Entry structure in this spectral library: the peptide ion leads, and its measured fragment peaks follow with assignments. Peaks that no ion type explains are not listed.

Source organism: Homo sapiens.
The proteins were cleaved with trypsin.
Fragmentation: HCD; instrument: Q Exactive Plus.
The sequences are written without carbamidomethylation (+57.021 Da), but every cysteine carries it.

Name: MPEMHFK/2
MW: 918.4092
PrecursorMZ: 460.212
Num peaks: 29
102.055 9 imm E
104.053 100 imm M
110.072 25 imm H
120.081 18 imm F
129.102 28 y(1)-H2O
130.087 14 y(1)-NH3
147.113 27 y(1)
199.108 14 internal-PE-CO
201.106 9 a(2)
227.103 13 internal-PE
241.112 3 internal-MH-CO
257.139 4 internal-HF-CO
269.107 12 internal-MH
285.134 14 internal-HF
294.181 22 y(2)
358.141 14 b(3)
380.139 8 internal-EMH-H2O
385.687 12 y(6)-H2O(2+)
394.692 84 y(6)(2+)
398.148 15 internal-EMH
416.174 6 internal-MHF
431.240 22 y(3)
495.202 27 internal-PEMH
562.281 27 y(4)
642.271 21 internal-PEMHF
673.310 9 y(5)-H2O
691.322 36 y(5)
770.364 3 y(6)-H2O
788.375 67 y(6)
P(correct): 0.99

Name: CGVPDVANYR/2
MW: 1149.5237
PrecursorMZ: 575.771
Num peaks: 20
133.043 8 a(1)
136.076 28 imm Y
143.118 2 internal-VA-CO
171.113 2 internal-VA
175.119 14 y(1)
185.092 2 internal-PD-CO
190.064 9 a(2)
213.087 9 internal-PD
218.060 60 b(2)
289.133 22 a(3)
312.155 3 internal-VPD
317.128 47 b(3)
338.182 2 y(2)
417.709 13 y(7)(2+)
523.261 8 y(4)
622.330 28 y(5)
737.360 10 y(6)
834.410 100 y(7)
933.469 2 y(8)
990.490 2 y(9)
P(correct): 0.99

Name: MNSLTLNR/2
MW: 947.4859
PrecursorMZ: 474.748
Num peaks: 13
104.053 44 imm M
112.087 7 imm R-NH3
158.092 7 y(1)-NH3
175.119 100 y(1)
229.063 6 b(2)-NH3
246.089 9 b(2)
402.243 6 y(3)
503.292 29 y(4)
616.374 16 y(5)
660.332 6 b(6)
703.414 34 y(6)
800.421 7 y(7)-NH3
817.447 22 y(7)
P(correct): 0.99

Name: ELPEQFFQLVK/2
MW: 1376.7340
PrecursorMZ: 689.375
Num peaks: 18
101.071 26 imm Q
102.055 62 a(1)
120.081 75 imm F
129.102 61 y(1)-H2O
130.086 21 y(1)-NH3
147.112 74 y(1)
215.139 100 a(2)
243.133 24 b(2)
246.180 16 y(2)
355.160 24 internal-PEQ
487.320 18 y(4)
568.308 55 y(9)(2+)
634.383 13 y(5)
781.461 16 y(6)
892.477 16 y(7)-NH3
909.524 24 y(7)
1038.557 24 y(8)
1135.603 20 y(9)
P(correct): 0.99

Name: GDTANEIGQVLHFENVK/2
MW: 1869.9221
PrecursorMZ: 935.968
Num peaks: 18
110.072 26 imm H
120.081 10 imm F
129.102 19 y(1)-H2O
147.113 30 y(1)
256.092 10 b(3)-H2O
274.103 17 b(3)
327.130 7 b(4)-H2O
360.223 7 y(3)
442.156 9 b(5)-NH3
557.302 7 y(9)(2+)
571.195 7 b(6)-NH3
636.339 15 y(5)
773.389 32 y(6)
886.471 21 y(7)
1113.591 100 y(9)
1170.620 54 y(10)
1283.706 30 y(11)
1412.731 8 y(12)
P(correct): 0.99